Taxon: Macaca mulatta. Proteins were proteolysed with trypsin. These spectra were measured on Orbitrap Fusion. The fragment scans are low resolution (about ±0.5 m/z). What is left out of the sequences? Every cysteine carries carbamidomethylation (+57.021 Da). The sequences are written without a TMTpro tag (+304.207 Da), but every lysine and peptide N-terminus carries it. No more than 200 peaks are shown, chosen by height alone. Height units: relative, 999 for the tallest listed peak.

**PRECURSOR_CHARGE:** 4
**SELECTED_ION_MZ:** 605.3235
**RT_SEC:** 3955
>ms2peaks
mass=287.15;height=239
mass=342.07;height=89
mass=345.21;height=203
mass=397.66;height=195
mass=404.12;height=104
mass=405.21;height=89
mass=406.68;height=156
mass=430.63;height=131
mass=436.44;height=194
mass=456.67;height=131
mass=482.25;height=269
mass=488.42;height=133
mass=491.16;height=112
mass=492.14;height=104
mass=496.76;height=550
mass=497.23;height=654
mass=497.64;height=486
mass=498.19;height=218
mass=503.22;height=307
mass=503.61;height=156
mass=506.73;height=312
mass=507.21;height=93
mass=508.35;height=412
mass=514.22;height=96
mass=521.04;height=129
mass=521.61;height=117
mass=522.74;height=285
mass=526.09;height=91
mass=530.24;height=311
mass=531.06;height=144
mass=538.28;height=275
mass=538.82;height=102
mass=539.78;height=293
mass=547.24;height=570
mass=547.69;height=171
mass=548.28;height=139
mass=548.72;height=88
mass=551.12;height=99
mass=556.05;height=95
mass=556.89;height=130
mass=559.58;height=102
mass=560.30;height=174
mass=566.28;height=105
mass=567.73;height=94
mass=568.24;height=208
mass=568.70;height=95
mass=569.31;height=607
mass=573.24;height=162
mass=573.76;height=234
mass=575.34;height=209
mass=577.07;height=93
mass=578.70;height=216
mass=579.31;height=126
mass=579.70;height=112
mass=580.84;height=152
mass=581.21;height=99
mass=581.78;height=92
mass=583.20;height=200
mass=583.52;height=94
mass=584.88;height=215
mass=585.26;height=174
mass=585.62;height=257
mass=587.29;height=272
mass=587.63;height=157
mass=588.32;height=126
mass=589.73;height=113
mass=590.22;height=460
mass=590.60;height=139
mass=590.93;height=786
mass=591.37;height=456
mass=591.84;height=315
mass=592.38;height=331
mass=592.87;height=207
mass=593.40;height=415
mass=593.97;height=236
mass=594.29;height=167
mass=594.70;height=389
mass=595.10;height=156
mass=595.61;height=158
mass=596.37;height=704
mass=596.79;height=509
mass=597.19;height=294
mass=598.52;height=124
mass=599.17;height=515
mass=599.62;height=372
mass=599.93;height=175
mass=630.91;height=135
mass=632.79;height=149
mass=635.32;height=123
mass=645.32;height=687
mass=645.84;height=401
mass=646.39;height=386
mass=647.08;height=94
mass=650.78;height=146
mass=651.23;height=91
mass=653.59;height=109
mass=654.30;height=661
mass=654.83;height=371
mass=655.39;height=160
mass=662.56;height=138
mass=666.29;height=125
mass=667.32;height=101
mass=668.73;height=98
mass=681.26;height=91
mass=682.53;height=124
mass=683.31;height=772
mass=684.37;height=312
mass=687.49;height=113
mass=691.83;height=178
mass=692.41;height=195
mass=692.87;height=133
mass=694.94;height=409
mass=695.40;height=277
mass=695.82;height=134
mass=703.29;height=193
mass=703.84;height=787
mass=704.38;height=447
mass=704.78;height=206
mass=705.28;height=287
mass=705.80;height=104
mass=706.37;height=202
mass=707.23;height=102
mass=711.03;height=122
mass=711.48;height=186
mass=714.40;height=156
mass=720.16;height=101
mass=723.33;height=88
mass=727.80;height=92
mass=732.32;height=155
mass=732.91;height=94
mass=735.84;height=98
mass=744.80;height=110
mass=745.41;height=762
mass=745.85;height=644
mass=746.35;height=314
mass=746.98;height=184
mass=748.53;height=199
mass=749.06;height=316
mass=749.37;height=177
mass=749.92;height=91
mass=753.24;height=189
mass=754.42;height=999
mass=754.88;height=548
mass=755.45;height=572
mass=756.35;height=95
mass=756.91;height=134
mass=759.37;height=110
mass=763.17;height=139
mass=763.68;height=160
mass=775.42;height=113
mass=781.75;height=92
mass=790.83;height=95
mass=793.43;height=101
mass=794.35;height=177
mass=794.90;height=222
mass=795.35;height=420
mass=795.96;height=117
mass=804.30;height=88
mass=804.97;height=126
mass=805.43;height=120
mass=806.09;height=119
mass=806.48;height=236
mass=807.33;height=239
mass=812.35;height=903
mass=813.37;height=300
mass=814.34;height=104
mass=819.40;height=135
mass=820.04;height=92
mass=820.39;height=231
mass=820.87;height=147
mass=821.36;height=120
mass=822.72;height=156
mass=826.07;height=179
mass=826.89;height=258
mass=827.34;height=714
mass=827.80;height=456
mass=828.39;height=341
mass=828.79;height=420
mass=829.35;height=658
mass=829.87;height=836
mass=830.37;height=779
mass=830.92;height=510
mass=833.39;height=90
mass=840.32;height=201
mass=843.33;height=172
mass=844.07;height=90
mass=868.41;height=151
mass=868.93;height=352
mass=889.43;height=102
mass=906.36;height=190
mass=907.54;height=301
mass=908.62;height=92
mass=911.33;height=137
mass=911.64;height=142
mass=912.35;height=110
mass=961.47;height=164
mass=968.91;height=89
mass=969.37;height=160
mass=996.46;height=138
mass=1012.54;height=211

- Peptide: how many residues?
  The peptide has 19 residues.

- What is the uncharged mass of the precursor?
  The neutral mass is 2417.265 Da, from (m/z − 1.00728) × 4.

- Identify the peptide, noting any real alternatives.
  MRPSTDTITVTVENSHGLR
Est. probability: 99%

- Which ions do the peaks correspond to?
  b11(2+) 754.42, y7 812.35, b10(2+) 703.84, y6 683.31, b9(2+) 654.30, y5 569.31, y9(2+) 506.73, y6 isotope 684.37, y7 isotope 813.37, y4 482.25, y9 1012.54, y3 345.21, y8 911.33

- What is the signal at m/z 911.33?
  The signal at m/z 911.33 is annotated y8: the last 8 residues (VENSHGLR), charge 1+.

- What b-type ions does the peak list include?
  b9, b10 and b11.

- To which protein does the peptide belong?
  Complement C4-B preproprotein (C4B, H9YW54), residues 167 to 185 (not unique: other genes encoding it, 4).

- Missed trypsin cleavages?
  The peptide contains none.